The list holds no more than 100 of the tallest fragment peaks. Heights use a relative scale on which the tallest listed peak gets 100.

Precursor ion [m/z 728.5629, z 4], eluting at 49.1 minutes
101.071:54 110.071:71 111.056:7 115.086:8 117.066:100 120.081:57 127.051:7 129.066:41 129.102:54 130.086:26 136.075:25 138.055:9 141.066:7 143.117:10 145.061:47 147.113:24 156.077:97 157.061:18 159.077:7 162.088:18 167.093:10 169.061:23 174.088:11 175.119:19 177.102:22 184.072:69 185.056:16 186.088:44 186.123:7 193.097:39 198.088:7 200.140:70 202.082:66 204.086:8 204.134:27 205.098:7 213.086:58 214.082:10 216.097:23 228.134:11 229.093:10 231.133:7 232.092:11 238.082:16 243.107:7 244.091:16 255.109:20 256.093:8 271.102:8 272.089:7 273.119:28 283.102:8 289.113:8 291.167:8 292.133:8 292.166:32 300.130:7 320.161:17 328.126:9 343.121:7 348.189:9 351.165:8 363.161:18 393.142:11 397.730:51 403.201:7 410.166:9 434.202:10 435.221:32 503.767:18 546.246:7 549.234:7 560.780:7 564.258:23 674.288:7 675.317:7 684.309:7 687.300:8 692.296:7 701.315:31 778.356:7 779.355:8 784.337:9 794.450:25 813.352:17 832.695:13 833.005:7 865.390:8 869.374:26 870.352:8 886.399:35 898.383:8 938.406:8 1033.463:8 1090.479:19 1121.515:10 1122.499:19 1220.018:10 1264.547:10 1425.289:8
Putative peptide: (cam)-SGSGQSSGFGQHGSGSGQSSGFGQHESGSGK [more likely than not]
Precursor neutral mass: 2910.222 Da
Matched peaks: y1 +K 147.113, y2 +G 204.134, y3 +S 291.167, y4 +G 348.189, y5 +S 435.221, y6 +E 564.258, y7 +H 701.315, y7²⁺ 351.165, y9 +GQ 886.399, y10 +F 1033.463, y11 +G 1090.479, y13 +SS 1264.547, y19²⁺ 869.374, y22³⁺ +GQH 687.300, y25³⁺ +SGF 784.337, y26³⁺ +S 813.352, b1 +(cam)-S 145.061, b2 +G 202.082, b3 +S 289.113, y1-H2O 129.102, y1-NH3 130.086, y2-H2O 186.123, y6-H2O 546.246, b2-H2O 184.072, b3-H2O 271.102, b4-H2O 328.126, a1 117.066, a2 174.088, int. SSG-H2O 214.082, int. SSG 232.092, int. SGQ-H2O 255.109, int. SGQ 273.119, imm Q 101.071, imm H 110.071, imm F 120.081

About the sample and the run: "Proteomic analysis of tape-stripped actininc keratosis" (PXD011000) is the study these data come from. Sample: Homo sapiens. Sample details: material: skin stratum corneum (tape strip); clinical group: actinic keratosis lesion. The protein sample was treated with trypsin for digestion. Fragmentation: HCD; instrument: Q Exactive.